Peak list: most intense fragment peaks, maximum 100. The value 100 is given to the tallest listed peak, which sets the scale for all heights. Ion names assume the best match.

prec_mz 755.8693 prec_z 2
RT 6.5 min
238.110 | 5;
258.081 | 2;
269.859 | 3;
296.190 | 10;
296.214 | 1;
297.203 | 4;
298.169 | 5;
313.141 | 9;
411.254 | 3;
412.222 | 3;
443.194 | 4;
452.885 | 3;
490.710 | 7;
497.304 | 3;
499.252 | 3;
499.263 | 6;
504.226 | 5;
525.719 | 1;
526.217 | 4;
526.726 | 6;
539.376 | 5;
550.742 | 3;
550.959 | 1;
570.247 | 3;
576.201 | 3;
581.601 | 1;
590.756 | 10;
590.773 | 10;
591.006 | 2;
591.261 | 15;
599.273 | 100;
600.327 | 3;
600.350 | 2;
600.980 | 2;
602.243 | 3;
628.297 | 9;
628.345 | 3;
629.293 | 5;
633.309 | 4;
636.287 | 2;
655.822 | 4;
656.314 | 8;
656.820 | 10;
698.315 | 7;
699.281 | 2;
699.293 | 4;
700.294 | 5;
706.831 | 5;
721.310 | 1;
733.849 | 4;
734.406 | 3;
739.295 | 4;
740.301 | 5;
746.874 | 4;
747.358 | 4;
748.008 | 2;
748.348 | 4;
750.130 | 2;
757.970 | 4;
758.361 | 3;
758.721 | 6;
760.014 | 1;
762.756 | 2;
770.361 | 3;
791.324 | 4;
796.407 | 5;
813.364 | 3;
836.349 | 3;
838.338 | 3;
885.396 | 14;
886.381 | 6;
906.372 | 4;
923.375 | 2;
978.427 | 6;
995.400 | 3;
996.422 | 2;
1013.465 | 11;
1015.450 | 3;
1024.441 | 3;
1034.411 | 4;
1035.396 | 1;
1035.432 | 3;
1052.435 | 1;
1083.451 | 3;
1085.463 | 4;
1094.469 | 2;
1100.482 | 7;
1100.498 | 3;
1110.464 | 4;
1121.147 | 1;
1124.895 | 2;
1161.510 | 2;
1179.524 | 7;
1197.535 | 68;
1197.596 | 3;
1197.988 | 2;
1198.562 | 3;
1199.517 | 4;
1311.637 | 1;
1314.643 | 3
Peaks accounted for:
- y4, 499.263
- y5, 628.297
- y7, 885.396
- y7++, 443.194
- y8, 1013.465
- y9, 1100.498
- y9++, 550.742
- y10, 1197.535
- y10++, 599.273
- y11++, 655.822
- b4, 411.254
- y8-NH3, 996.422
- y9-NH3, 1083.451
- y10-H2O, 1179.524
- y10-NH3++, 590.773
- b3-H2O, 296.190
- prec-H2O++, 746.874
- prec-NH3++, 747.358
- PSQEQ internal, 570.247
Match: VTIPSQEQEHSQK
Estimated probability: 99%
Modifications: none
Theoretical neutral mass: 1509.7423 Da
Error: -12.1 ppm
Intensity explained: 47%
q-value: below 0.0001
Precursor neutral mass: 1509.724 Da
Termini: one end was not made by the enzyme
Order taken from the database: V1-T2, E7-Q8, H10-K13

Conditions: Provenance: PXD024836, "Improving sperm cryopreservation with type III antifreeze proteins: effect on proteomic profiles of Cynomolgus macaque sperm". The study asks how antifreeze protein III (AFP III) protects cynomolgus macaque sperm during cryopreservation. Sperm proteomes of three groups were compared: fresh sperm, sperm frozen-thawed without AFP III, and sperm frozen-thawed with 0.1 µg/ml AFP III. Conditions of this sample: organism: Macaca fascicularis; material: sperm. The digest was prepared with trypsin. Acquisition was done on timsTOF Pro.